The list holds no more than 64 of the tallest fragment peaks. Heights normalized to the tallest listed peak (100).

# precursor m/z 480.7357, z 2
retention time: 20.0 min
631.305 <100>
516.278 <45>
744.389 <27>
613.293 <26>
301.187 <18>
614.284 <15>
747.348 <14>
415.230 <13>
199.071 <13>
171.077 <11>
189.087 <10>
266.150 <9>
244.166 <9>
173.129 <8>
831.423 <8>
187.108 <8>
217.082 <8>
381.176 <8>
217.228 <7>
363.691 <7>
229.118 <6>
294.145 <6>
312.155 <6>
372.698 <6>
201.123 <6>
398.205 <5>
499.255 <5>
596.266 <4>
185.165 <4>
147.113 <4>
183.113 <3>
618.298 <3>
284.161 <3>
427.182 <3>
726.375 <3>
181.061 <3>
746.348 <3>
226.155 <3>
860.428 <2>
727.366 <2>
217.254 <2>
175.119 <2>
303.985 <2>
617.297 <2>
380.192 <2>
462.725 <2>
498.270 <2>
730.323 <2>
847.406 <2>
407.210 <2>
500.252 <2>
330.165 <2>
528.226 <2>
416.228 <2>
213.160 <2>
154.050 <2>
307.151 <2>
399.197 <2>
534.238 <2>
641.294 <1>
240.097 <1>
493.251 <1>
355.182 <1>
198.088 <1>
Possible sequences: {"ESLDTNGPK": "very strong"}
PTMs: none
Monoisotopic mass: 959.4560 Da
Mass error: +0.9 ppm
Share of listed intensity explained: 76%
Backbone bonds with an ion: 8 of 8
Source protein: A-kinase anchoring protein 12 (AKAP12, A0A3Q1MSB2)
Location: 1689-1697
Measured neutral mass: 959.457 Da
What each peak is:
631.305 <100> [y(6)]
516.278 <45> [y(5)]
744.389 <27> [y(7)]
613.293 <26> [y(6)-H2O]
301.187 <18> [y(3)]
614.284 <15> [y(6)-NH3]
747.348 <14> [unknown]
415.230 <13> [y(4)]
199.071 <13> [b(2)-H2O]
171.077 <11> [unknown]
189.087 <10> [a(2)]
266.150 <9> [unknown]
244.166 <9> [y(2)]
173.129 <8> [internal-SL-CO]
831.423 <8> [y(8)]
187.108 <8> [unknown]
217.082 <8> [b(2)]
381.176 <8> [unknown]
217.228 <7> [unknown]
363.691 <7> [y(7)-H2O++]
229.118 <6> [internal-LD]
294.145 <6> [unknown]
312.155 <6> [b(3)-H2O]
372.698 <6> [y(7)++]
201.123 <6> [internal-SL]
398.205 <5> [y(4)-NH3]
499.255 <5> [y(5)-NH3]
596.266 <4> [unknown]
185.165 <4> [unknown]
147.113 <4> [y(1)]
183.113 <3> [internal-SL-H2O]
618.298 <3> [unknown]
284.161 <3> [y(3)-NH3]
427.182 <3> [b(4)-H2O]
726.375 <3> [y(7)-H2O]
181.061 <3> [unknown]
746.348 <3> [unknown]
226.155 <3> [y(2)-H2O]
860.428 <2> [unknown]
727.366 <2> [y(7)-NH3]
217.254 <2> [unknown]
175.119 <2> [unknown]
303.985 <2> [unknown]
617.297 <2> [unknown]
380.192 <2> [unknown]
462.725 <2> [unknown]
498.270 <2> [y(5)-H2O]
730.323 <2> [unknown]
847.406 <2> [unknown]
407.210 <2> [y(8)-H2O++]
500.252 <2> [unknown]
330.165 <2> [b(3)]
528.226 <2> [b(5)-H2O]
416.228 <2> [unknown]
213.160 <2> [unknown]
154.050 <2> [unknown]
307.151 <2> [y(6)-H2O++]
399.197 <2> [unknown]
534.238 <2> [unknown]
641.294 <1> [unknown]
240.097 <1> [unknown]
493.251 <1> [unknown]
355.182 <1> [unknown]
198.088 <1> [unknown]

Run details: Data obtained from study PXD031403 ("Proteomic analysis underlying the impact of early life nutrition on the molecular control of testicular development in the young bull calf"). The sample was sourced from Bos taurus. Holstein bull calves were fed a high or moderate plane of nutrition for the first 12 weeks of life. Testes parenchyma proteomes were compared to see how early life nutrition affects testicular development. Sample conditions: material: testes parenchyma. Proteolytic enzyme: trypsin. Precursors were fragmented using HCD; instrument: Q Exactive.